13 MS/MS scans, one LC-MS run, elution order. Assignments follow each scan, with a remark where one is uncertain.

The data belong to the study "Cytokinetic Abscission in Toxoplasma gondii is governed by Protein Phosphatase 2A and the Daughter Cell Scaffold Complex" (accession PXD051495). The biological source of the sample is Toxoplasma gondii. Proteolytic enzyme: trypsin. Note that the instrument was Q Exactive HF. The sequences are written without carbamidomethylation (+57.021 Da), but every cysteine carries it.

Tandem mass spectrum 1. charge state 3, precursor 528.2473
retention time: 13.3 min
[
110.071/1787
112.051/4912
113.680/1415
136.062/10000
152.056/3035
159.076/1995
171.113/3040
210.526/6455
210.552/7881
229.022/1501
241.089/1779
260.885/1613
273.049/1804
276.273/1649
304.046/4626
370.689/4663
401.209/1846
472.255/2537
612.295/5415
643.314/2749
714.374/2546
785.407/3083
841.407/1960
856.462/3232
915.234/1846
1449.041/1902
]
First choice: TGSNPM(ox)GHALEAPER - 90%
Modified residues: oxidation on M6
Formula: C64H103N21O24S
Explained intensity: 23%
Backbone bonds with an ion: 6 of 14
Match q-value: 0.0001
Protein match: Phosphotransferase enzyme family protein (TGME49_320630, A0A125YIW4)
Residues: 160-174
Measured neutral mass: 1581.720 Da
Peaks accounted for: 401.209 y3, 472.255 y4, 714.374 y6, 785.407 y7, 612.295 y11 2+, 159.076 b2, 110.071 imm H

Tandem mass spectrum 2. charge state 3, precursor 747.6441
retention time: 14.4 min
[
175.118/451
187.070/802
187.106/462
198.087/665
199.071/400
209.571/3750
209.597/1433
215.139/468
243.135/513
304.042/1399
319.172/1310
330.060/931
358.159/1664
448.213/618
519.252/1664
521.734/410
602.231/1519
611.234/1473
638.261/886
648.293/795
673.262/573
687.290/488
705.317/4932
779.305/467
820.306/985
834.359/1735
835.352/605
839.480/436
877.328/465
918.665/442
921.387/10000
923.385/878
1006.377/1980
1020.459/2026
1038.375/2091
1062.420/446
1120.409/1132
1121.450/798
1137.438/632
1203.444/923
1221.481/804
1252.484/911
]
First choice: YSHDSTEGENTVSEGEAEGSR - 99%
Modified residues: none
Formula: C88H133N27O42
Explained intensity: 63%
Backbone bonds with an ion: 13 of 20
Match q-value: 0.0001
Measured neutral mass: 2239.910 Da
Peaks accounted for: 175.118 y1, 319.172 y3, 448.213 y4, 519.252 y5, 648.293 y6, 705.317 y7, 834.359 y8, 921.387 y9, 1020.459 y10, 820.306 b7, 877.328 b8, 1006.377 b9, 1120.409 b10, 1221.481 b11, 611.234 b11 2+, 673.262 b6-H2O, 1203.444 b11-H2O, 602.231 b11-H2O 2+, 187.070 EG internal, 187.106 VS internal

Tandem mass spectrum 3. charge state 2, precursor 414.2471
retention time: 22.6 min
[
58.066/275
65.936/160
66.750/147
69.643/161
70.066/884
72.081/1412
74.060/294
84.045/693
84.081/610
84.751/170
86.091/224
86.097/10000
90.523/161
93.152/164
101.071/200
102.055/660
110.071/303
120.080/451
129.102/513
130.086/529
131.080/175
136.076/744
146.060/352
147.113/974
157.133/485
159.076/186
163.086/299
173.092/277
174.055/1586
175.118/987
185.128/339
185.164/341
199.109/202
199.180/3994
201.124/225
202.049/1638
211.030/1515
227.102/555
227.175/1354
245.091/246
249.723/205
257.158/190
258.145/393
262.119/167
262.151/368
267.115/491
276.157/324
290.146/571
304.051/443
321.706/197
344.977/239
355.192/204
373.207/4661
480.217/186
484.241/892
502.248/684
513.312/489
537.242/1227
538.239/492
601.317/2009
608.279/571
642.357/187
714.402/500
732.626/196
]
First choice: LLVEPEK - 95% / IIVEPEK - 5%
Leucine and isoleucine cannot be told apart here.
Modified residues: none
Formula: C38H66N8O12
Explained intensity: 63%
Backbone bonds with an ion: 6 of 6
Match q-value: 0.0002
Protein match: Redoxin domain-containing protein (TGME49_286630, A0A125YMB2)
Residues: 256-262
Measured neutral mass: 826.480 Da
Peaks accounted for (first sequence): 147.113 y1, 276.157 y2, 373.207 y3, 502.248 y4, 601.317 y5, 714.402 y6, 227.175 b2, 129.102 y1-H2O, 130.086 y1-NH3, 258.145 y2-H2O, 484.241 y4-H2O, 199.180 a2, 199.109 EP-CO internal, 227.102 EP internal, 70.066 imm P, 72.081 imm V, 84.045 imm E-H2O, 84.081 imm K-NH3, 86.097 imm L/I, 102.055 imm E

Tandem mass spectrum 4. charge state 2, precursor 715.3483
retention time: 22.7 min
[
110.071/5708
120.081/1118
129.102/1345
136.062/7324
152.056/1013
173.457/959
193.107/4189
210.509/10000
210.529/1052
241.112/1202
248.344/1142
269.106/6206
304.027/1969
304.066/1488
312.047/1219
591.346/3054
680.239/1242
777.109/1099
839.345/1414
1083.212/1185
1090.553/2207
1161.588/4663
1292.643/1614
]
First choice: HMAAGENQPSFIK - 90%
Modified residues: none
Formula: C62H96N18O19S
Explained intensity: 43%
Backbone bonds with an ion: 3 of 12
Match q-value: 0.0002
Measured neutral mass: 1428.682 Da
Peaks accounted for: 591.346 y5, 1090.553 y10, 1161.588 y11, 269.106 b2, 839.345 b8, 129.102 y1-H2O, 241.112 a2, 110.071 imm H, 120.081 imm F

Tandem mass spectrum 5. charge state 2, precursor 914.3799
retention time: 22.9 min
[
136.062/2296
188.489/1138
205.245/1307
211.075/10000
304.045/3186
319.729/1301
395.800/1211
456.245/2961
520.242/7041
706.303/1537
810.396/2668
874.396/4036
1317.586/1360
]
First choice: GEGGFGSTTCPAGEPEM(ox)K - 60%
Measured neutral mass: 1826.745 Da
Peaks accounted for: 520.242 y4, 706.303 y6, 874.396 y8, 456.245 y4-CH4SO, 810.396 y8-CH4SO

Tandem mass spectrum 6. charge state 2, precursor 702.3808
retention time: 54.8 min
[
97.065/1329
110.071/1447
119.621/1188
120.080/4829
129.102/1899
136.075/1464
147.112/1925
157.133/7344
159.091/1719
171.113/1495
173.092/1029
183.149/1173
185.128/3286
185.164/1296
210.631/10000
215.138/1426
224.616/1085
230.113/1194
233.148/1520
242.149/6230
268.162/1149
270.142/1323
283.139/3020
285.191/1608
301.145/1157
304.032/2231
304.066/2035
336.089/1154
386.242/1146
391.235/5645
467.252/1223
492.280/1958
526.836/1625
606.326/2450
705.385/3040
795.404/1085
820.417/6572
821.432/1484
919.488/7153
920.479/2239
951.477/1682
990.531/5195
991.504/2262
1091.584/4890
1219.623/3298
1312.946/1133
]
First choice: ALGATAVDVNTPFK - 99%
Modified residues: none
Formula: C63H102N16O20
Explained intensity: 59%
Backbone bonds with an ion: 11 of 13
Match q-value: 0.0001
Protein match: Reactive oxygen species modulator 1 (TGME49_316140, A0A125YU08)
Residues: 49-62
Measured neutral mass: 1402.747 Da
Peaks accounted for: 147.112 y1, 391.235 y3, 492.280 y4, 606.326 y5, 705.385 y6, 820.417 y7, 919.488 y8, 990.531 y9, 1091.584 y10, 1219.623 y12, 185.128 b2, 242.149 b3, 129.102 y1-H2O, 467.252 b6-H2O, 157.133 a2, 171.113 LG internal, 173.092 AT internal, 230.113 GAT internal, 120.080 imm F

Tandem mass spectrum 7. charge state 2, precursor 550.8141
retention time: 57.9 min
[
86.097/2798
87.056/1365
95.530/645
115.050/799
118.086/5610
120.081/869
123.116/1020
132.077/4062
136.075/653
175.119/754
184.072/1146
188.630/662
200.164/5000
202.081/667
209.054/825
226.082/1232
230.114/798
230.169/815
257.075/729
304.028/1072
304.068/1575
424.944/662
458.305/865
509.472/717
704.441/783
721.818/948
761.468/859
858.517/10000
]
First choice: NQPGFVLLGR - 99%
Modified residues: none
Formula: C50H81N15O13
Explained intensity: 41%
Backbone bonds with an ion: 5 of 9
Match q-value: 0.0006
Protein match: Pyrophosphate--fructose 6-phosphate 1-phosphotransferase (PFKII, A0A125YKV6)
Residues: 734-743
Measured neutral mass: 1099.614 Da
Peaks accounted for: 175.119 y1, 458.305 y4, 704.441 y6, 761.468 y7, 858.517 y8, 226.082 b2-NH3, 87.056 a1, 86.097 imm L/I, 120.081 imm F

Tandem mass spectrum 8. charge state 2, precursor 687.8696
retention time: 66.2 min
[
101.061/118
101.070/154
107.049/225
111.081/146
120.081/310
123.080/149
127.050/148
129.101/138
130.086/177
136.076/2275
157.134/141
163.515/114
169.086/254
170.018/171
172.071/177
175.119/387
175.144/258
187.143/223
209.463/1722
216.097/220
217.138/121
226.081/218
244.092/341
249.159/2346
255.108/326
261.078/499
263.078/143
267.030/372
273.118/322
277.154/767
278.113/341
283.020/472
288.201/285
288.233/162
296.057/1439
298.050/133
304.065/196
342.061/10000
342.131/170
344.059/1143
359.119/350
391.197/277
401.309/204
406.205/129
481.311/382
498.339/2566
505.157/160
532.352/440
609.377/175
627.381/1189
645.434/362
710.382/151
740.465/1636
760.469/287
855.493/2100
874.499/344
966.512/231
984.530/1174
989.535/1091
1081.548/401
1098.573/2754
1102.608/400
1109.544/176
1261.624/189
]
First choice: LYNEDLEPLLR - 99%
Modified residues: none
Formula: C62H99N15O20
Explained intensity: 45%
Backbone bonds with an ion: 8 of 10
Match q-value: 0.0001
Protein match: Dense-granule antigen DG32 (TGME49_222170, S8GTZ8)
Residues: 229-239
Measured neutral mass: 1373.725 Da
Peaks accounted for: 175.119 y1, 288.201 y2, 498.339 y4, 627.381 y5, 740.465 y6, 855.493 y7, 984.530 y8, 1098.573 y9, 277.154 b2, 391.197 b3, 481.311 y4-NH3, 609.377 y5-H2O, 1081.548 y9-NH3, 249.159 a2, 216.097 NE-CO internal, 226.081 NE-H2O internal, 244.092 NE internal, 278.113 YN internal, 359.119 NED internal, 136.076 imm Y

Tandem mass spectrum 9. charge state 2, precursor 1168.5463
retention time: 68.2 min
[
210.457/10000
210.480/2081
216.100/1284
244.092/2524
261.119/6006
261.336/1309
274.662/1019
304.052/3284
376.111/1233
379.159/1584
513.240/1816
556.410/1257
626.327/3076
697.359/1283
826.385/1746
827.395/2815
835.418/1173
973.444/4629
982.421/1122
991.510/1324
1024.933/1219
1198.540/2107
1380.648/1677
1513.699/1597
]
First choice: FEVHIAEM(ox)PQSIDASQYINQ - 90%
Modified residues: oxidation on M8
Formula: C102H154N26O35S
Explained intensity: 51%
Backbone bonds with an ion: 7 of 19
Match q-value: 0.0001
Protein match: RNA helicase (DDX39, A0A125YNR2)
Residues: 415-434
Measured neutral mass: 2335.078 Da
Peaks accounted for: 261.119 y2, 513.240 b4, 626.327 b5, 697.359 b6, 973.444 b8, 1198.540 b10, 1513.699 b13, 244.092 y2-NH3, 1380.648 b12-H2O, 827.395 b15-H2O 2+, 379.159 SQY internal

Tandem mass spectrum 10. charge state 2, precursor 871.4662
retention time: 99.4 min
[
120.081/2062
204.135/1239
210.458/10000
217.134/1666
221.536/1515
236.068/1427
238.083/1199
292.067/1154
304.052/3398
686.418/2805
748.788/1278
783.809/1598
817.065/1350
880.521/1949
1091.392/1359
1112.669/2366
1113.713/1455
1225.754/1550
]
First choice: NCQNIAELILQAGLGK - 90%
Modified residues: only the fixed ones
Formula: C74H128N22O24S
Explained intensity: 20%
Backbone bonds with an ion: 4 of 15
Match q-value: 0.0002
Protein match: Nuclease and tudor domain-containing protein (SND1, A0A125YS68)
Residues: 450-465
Measured neutral mass: 1740.918 Da
Peaks accounted for: 204.135 y2, 686.418 y7, 1112.669 y11, 1225.754 y12

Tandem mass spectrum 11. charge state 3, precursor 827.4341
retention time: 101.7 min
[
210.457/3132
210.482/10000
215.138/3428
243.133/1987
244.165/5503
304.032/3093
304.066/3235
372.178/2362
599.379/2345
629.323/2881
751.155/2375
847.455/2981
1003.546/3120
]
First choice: IEELGGSISFLTETGVTM(ox)IELPK - 90%
Modified residues: oxidation on M18
Formula: C110H182N24O38S
Explained intensity: 47%
Backbone bonds with an ion: 6 of 22
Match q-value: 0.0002
Measured neutral mass: 2479.280 Da
Peaks accounted for: 244.165 y2, 599.379 y5, 847.455 y7, 1003.546 y9, 243.133 b2, 372.178 b3, 215.138 a2

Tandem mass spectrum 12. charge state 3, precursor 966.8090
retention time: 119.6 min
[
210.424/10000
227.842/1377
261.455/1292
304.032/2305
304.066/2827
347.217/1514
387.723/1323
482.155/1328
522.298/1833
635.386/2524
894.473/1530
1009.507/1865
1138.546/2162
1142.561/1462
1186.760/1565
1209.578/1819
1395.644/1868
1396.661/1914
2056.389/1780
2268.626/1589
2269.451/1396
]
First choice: VLELTEAEQTFELDAAEDCVLSFLR - 90%
Modified residues: only the fixed ones
Formula: C127H200N30O45S
Explained intensity: 30%
Backbone bonds with an ion: 7 of 24
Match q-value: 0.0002
Protein match: Aminopeptidase N, putative (TGME49_224350, S8G5K8)
Residues: 1044-1068
Measured neutral mass: 2897.405 Da
Peaks accounted for: 522.298 y4, 635.386 y5, 894.473 y7, 1009.507 y8, 1138.546 y9, 1209.578 y10, 1395.644 y12

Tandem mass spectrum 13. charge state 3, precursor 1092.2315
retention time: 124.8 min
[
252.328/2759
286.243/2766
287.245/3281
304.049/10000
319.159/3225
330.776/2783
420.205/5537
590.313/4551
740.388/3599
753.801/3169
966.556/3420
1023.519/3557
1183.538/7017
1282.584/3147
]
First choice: EISPALELLGPIEQQFVQVSDVYEAVTDGK - 60%
Measured neutral mass: 3273.673 Da
Peaks accounted for: 319.159 y3, 420.205 y4, 590.313 y6, 1183.538 y11, 740.388 b7, 966.556 b9